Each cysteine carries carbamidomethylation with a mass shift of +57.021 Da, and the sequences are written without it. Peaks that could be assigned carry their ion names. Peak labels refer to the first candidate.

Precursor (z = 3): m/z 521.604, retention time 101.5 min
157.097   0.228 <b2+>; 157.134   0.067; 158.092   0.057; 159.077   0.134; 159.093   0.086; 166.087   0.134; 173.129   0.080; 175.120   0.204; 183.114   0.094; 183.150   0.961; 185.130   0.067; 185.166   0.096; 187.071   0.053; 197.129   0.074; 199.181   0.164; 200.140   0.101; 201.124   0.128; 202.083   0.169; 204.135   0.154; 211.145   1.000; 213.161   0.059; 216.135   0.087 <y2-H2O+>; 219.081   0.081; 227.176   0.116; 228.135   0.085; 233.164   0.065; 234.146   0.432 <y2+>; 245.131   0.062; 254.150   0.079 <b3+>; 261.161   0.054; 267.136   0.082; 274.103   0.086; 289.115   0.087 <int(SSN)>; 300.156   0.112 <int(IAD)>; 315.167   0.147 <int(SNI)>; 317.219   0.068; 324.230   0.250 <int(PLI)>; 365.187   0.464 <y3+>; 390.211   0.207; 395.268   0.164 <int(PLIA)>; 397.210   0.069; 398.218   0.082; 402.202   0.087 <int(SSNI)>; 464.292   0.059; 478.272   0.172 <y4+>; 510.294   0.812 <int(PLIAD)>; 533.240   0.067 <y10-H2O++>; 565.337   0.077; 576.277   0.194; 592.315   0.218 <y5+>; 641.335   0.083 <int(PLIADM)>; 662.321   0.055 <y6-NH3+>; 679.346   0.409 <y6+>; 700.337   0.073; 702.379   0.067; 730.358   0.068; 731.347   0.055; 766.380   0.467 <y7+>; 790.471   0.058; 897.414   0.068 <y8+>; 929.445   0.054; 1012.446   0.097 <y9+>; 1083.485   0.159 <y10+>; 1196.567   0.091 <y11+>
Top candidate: GVPLIADMSSNIMSK
Match confidence: near certain
Other contenders: none
PTMs: none | Calculated monoisotopic mass: 1561.7844 Da | Share of listed intensity explained: 46% | From protein: Phosphoserine aminotransferase (692964, Q2F5M8) | Taxon: Bombyx mori | Stretches of unproven order: G1-V2, S14-K15

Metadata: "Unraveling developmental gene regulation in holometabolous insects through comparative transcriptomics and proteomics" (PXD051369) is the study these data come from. The sample derives from Bombyx mori. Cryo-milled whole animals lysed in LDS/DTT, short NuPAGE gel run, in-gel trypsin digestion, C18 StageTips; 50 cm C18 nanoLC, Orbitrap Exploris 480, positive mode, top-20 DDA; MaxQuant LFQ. Experimental condition: material: whole animal; time: pupa, day 3 post-pupation; stage: pupa. Proteins were subjected to digestion with trypsin. Acquired on Orbitrap Exploris 480 with HCD.